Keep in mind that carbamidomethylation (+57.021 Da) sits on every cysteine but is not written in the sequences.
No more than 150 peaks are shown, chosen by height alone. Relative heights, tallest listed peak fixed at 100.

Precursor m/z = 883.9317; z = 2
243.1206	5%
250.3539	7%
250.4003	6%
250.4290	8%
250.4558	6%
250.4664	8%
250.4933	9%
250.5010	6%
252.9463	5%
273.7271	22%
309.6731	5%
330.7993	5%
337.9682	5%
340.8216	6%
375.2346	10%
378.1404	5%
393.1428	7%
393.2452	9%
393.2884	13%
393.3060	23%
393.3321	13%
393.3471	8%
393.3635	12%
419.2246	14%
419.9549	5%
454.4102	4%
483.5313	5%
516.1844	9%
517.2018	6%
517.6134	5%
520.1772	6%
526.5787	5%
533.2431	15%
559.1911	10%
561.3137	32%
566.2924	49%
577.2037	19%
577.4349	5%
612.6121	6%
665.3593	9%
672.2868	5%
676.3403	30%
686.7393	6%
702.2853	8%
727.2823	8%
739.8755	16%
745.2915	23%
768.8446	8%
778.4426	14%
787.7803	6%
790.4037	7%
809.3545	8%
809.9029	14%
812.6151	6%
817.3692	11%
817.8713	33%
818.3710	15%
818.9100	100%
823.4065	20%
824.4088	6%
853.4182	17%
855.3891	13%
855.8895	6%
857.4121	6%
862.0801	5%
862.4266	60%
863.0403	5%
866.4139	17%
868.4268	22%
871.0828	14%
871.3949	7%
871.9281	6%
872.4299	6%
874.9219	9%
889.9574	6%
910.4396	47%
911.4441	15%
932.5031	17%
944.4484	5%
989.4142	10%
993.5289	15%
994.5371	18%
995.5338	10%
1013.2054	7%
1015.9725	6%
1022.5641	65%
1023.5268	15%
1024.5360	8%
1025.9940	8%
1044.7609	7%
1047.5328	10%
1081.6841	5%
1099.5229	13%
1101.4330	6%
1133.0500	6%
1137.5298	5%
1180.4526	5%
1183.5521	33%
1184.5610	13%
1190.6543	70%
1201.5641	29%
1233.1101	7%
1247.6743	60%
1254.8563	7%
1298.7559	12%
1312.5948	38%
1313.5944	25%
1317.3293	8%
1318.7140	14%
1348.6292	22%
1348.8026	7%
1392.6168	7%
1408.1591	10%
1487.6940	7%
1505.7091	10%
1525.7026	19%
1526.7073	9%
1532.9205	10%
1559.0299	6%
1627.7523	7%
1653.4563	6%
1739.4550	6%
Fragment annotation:
  375.23 y3
  561.31 y4
  566.29 b5-H2O
  676.34 y5
  823.41 y6
  824.41 y6 isotope
  857.41 b7
  874.92 prec-H2O++
  910.44 y7
  911.44 y7 isotope
  944.45 b8
  1023.53 y8
  1024.54 y8 isotope
  1183.55 y9
  1184.56 y9 isotope
  1312.59 y10
  1313.59 y10 isotope
  1392.62 b11
  1487.69 b12-H2O
  1505.71 b12
  1525.70 y12
  1526.71 y12 isotope
Proposed peptides:
* LQNVECLSFDWISR [99%]
Mods: only the fixed ones
Formula: C78H119N21O24S
Theoretical neutral mass: 1765.8458 Da
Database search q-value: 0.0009
Measured neutral mass: 1765.849 Da
Order not fixed by the main ion series: L1-Q2, N3-V4, S13-R14

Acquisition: The sample comes from Mus musculus. Sample details: genotype: humanized sickle cell disease (Townes); material: urinary exosomes. Peptides were produced with trypsin as the protease. Measured on LTQ Orbitrap (CID).